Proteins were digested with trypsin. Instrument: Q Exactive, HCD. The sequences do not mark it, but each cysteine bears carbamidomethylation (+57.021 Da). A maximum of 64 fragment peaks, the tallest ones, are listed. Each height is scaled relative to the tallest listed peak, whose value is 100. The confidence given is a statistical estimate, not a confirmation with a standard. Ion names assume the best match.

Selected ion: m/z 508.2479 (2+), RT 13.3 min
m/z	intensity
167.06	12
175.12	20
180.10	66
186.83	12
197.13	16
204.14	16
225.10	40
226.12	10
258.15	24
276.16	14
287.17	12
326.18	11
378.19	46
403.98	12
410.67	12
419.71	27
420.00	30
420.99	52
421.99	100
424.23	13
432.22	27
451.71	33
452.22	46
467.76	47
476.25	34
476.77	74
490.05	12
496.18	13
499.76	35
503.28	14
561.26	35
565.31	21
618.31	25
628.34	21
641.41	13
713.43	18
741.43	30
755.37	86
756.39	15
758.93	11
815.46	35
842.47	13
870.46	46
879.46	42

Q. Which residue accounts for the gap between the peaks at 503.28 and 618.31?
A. The residue matching the gap of 115.03 is aspartate (D), residue mass 115.03.

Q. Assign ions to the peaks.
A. 503.28 = y4, 618.31 = y5, 755.37 = y6, 378.19 = y6(2+), 451.71 = y7(2+), 419.71 = y7-CH4SO(2+), 197.13 = b2-CH4SO, 476.25 = p-CH4SO(2+)

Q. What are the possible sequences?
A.
1. IM[+15.9949]HDENIK 0.98

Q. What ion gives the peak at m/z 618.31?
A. m/z 618.31 = y5; the last 5 residues (DENIK), charge 1+.

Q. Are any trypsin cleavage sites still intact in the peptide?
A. Zero missed sites.

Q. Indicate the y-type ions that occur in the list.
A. y4, y5, y6 and y7.

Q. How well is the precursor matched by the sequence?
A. m/z calculated: 508.2475. Resulting error: +0.8 ppm.